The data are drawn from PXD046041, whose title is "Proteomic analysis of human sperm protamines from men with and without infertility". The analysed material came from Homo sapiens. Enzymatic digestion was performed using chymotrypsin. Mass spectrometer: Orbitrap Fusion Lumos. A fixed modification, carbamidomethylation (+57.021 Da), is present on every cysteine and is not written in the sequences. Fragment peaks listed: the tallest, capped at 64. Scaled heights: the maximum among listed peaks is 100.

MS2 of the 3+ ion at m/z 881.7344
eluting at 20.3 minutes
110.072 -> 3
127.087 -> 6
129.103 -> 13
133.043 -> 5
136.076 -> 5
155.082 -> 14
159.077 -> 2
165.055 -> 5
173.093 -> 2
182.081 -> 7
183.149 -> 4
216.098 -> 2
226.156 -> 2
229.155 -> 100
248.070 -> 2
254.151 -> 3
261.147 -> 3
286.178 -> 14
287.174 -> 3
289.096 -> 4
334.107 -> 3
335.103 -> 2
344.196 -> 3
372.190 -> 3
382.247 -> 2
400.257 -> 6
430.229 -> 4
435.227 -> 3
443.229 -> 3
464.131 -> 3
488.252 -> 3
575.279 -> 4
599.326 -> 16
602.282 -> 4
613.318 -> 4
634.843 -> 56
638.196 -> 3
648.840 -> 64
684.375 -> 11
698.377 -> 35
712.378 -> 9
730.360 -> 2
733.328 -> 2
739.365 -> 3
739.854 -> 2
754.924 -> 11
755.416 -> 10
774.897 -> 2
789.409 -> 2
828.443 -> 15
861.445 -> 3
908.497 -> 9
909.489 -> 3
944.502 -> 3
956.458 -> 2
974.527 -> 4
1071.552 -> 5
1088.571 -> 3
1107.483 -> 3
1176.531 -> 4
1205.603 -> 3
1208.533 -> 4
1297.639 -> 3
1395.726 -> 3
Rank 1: GTKIKDAM[+15.9949]ICAGASGVSSCMGDSGGPL
Match confidence: fairly high, 90%
Also possible: none in contention
Calculated monoisotopic mass: 2642.1808 Da; Error: +0.2 ppm; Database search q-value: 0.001; From protein: Chymotrypsinogen A (P00766); Location: 173-199; Order not fixed by the main ion series: G1-T2, K5-M8, C10-A11, G12-G15, V16-C19, G21-D22, S23-G24, P26-L27
Annotation:
110.072 -> 3 = unknown
127.087 -> 6 = unknown
129.103 -> 13 = unknown
133.043 -> 5 = C(cam) immonium
136.076 -> 5 = unknown
155.082 -> 14 = unknown
159.077 -> 2 = b2
165.055 -> 5 = unknown
173.093 -> 2 = unknown
182.081 -> 7 = unknown
183.149 -> 4 = unknown
216.098 -> 2 = internal GAS
226.156 -> 2 = unknown
229.155 -> 100 = y2
248.070 -> 2 = unknown
254.151 -> 3 = unknown
261.147 -> 3 = unknown
286.178 -> 14 = y3
287.174 -> 3 = b3
289.096 -> 4 = internal CAG
334.107 -> 3 = internal DAM[+15.9949]
335.103 -> 2 = internal SSC
344.196 -> 3 = unknown
372.190 -> 3 = unknown
382.247 -> 2 = b4-18
400.257 -> 6 = b4
430.229 -> 4 = y5
435.227 -> 3 = unknown
443.229 -> 3 = unknown
464.131 -> 3 = internal CMGD
488.252 -> 3 = unknown
575.279 -> 4 = unknown
599.326 -> 16 = unknown
602.282 -> 4 = y7
613.318 -> 4 = unknown
634.843 -> 56 = unknown
638.196 -> 3 = unknown
648.840 -> 64 = unknown
684.375 -> 11 = unknown
698.377 -> 35 = unknown
712.378 -> 9 = unknown
730.360 -> 2 = b15-18^2
733.328 -> 2 = y8
739.365 -> 3 = b15^2
739.854 -> 2 = unknown
754.924 -> 11 = unknown
755.416 -> 10 = unknown
774.897 -> 2 = unknown
789.409 -> 2 = unknown
828.443 -> 15 = unknown
861.445 -> 3 = b8
908.497 -> 9 = unknown
909.489 -> 3 = unknown
944.502 -> 3 = unknown
956.458 -> 2 = unknown
974.527 -> 4 = b9
1071.552 -> 5 = unknown
1088.571 -> 3 = unknown
1107.483 -> 3 = b22^2
1176.531 -> 4 = unknown
1205.603 -> 3 = b11
1208.533 -> 4 = unknown
1297.639 -> 3 = unknown
1395.726 -> 3 = unknown